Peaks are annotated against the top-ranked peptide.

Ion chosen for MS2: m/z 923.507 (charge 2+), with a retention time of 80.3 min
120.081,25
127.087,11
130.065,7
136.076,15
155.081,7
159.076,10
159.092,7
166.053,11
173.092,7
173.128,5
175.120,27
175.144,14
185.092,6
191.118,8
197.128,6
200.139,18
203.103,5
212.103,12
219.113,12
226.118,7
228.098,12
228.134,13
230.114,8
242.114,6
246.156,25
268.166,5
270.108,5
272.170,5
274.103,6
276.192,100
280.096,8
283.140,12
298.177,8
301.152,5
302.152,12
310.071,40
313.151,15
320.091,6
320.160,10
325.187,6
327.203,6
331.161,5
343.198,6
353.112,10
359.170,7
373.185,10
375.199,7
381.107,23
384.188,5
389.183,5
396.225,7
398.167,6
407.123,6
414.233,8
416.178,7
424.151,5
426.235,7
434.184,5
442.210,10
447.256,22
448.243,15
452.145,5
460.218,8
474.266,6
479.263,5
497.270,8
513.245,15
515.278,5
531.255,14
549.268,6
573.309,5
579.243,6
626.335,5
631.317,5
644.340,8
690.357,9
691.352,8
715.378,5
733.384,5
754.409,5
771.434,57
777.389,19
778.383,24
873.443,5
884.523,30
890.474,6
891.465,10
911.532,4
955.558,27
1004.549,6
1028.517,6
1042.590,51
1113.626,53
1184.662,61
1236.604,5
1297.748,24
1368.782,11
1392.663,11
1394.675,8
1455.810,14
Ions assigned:
ion	m/z
y1 +R	175.120
y2 +A	246.156
y3 +E	375.199
y4 +V	474.266
y7 +PSL	771.434
y8 +L	884.523
y9 +A	955.558
y10 +S	1042.590
y11 +A	1113.626
y12 +A	1184.662
y13 +L	1297.748
y14 +A	1368.782
y15 +S	1455.810
b2 +FA	219.113
b3 +T	320.160
b6 +ASA	549.268
b8 +LA	733.384
b10 +AS	891.465
y7-NH3	754.409
b3-H2O	302.152
b4-H2O	373.185
b5-H2O	460.218
b6-H2O	531.255
b7-H2O	644.340
b8-H2O	715.378
b10-H2O	873.443
a2	191.118
int(AT-H2O)	155.081
int(AS)	159.076
int(AT)	173.092
int(PS)	185.092
int(ASA-H2O)	212.103
int(ASA)	230.114
int(LPS)	298.177
int(AASA)	301.152
int(ALAA)	327.203
int(ATAS)	331.161
int(ASAL)	343.198
immonium F	120.081
Plausible peptides:
  FATASALAASALPSLVEAR | 0.99
Modifications: none
Chemical formula: C82H136N22O26
Explained intensity: 48%
From protein: Ras2 (PTSG_04610, F2U7X6)
Protein positions: 122-140
Organism: Salpingoeca rosetta
Observed mass: 1844.999 Da

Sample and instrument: Digestion was done with trypsin.